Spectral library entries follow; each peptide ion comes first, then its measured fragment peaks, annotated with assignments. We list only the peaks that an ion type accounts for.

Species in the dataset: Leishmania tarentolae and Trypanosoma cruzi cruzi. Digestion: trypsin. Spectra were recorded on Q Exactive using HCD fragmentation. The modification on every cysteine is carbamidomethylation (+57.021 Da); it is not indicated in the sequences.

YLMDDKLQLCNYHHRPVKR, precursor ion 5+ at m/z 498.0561
175.12 | 34% [y(1)]
197.13 | 3% [int. PV]
214.16 | 2% [int. LQ-28]
219.08 | 8% [int. MD-28]
242.15 | 5% [int. LQ]
244.13 | 10% [int. DK]
247.07 | 7% [int. MD]
249.16 | 100% [a(2)]
277.15 | 20% [b(2)]
357.21 | 2% [int. DKL]
359.16 | 6% [int. DDK]
362.10 | 2% [int. MDD]
396.75 | 8% [y(6)^2]
465.28 | 7% [y(7)^2]
472.24 | 8% [int. DDKL]
546.81 | 4% [y(8)^2]
574.31 | 2% [y(13)^3]
603.83 | 11% [y(9)^2]
617.01 | 4% [y(14)^3]
655.35 | 6% [y(15)^3]
675.33 | 3% [y(10)-17^2]
683.85 | 14% [y(10)^2]
693.69 | 19% [y(16)^3]
731.88 | 2% [y(11)-17^2]
737.38 | 5% [y(17)^3]
740.39 | 22% [y(11)^2]
795.90 | 4% [y(12)-17^2]
804.42 | 23% [y(12)^2]
860.96 | 14% [y(13)^2]
Confidence: high, 99%

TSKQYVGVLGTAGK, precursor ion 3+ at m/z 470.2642
101.07 | 4% [Q immonium]
129.07 | 4% [int. AG]
129.10 | 100% [y(1)-18]
130.09 | 15% [y(1)-17]
136.08 | 53% [Y immonium]
147.11 | 24% [y(1)]
157.10 | 11% [int. VG]
159.08 | 4% [int. GT]
161.09 | 11% [a(2)]
171.11 | 6% [int. LG]
186.12 | 12% [y(2)-18]
189.09 | 8% [b(2)]
204.13 | 42% [y(2)]
216.13 | 6% [int. SK]
254.15 | 4% [int. LGT-18]
258.14 | 3% [y(3)-17]
264.13 | 3% [int. QY-28]
272.16 | 3% [int. LGT]
273.67 | 5% [y(6)^2]
275.17 | 35% [y(3)]
287.13 | 4% [int. GTAG]
292.13 | 7% [int. QY]
317.18 | 4% [b(3)]
358.21 | 3% [y(4)-18]
376.22 | 22% [y(4)]
415.23 | 20% [y(5)-18]
420.22 | 3% [int. KQY]
427.23 | 7% [b(4)-18]
433.24 | 99% [y(5)]
445.24 | 12% [b(4)]
448.22 | 3% [int. QYVG]
528.32 | 10% [y(6)-18]
546.32 | 74% [y(6)]
580.31 | 5% [a(5)]
608.30 | 26% [b(5)]
645.39 | 8% [y(7)]
684.40 | 4% [y(8)-18]
702.41 | 54% [y(8)]
707.37 | 7% [b(6)]
736.40 | 3% [a(7)]
746.38 | 7% [b(7)-18]
747.37 | 5% [b(7)-17]
764.39 | 26% [b(7)]
863.46 | 8% [b(8)]
Confidence: high, 99%